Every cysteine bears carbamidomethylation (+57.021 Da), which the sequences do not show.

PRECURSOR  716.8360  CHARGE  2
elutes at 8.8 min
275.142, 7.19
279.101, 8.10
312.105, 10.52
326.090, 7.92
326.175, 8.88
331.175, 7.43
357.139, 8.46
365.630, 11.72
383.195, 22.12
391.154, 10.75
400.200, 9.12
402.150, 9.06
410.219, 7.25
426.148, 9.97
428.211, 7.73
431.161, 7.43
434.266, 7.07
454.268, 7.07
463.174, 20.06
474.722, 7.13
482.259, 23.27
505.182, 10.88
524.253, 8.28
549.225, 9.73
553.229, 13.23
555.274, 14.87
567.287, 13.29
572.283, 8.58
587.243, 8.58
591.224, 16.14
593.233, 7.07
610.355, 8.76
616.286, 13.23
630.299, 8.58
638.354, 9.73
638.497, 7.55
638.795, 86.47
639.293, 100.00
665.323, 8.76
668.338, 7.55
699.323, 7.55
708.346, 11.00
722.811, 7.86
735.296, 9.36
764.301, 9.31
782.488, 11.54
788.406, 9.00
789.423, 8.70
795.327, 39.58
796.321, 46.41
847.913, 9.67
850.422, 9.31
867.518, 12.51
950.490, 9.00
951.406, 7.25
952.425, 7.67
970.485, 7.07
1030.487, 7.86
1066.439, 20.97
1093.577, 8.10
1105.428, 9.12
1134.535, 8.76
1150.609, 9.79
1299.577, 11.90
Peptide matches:
#1 GVPIDGVGFQCHF [99%]
PTMs: only the fixed ones
Elemental formula: C65H93N17O18S
Theoretical neutral mass: 1431.6605 Da
Explained intensity: 39%
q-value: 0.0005
Taxon: Acetivibrio thermocellus
Observed mass: 1431.657 Da
Matched peaks: a5+ at 454.27, y3+ at 463.17, b5+ at 482.26, y4+ at 591.22, a7+ at 610.36, b7+ at 638.35, y11++ at 638.80, y11++ 13C at 639.29, y6+ at 795.33, y8+ at 951.41, b10+ at 970.49, y9+ at 1066.44

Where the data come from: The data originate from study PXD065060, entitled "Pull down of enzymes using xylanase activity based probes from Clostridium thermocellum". The sample is from Acetivibrio thermocellus DSM 2360. The sample: strain: DSM 2360; material: secretome; medium: MTC medium with cellobiose. Protein digestion was performed with trypsin. Instrument used: timsTOF HT.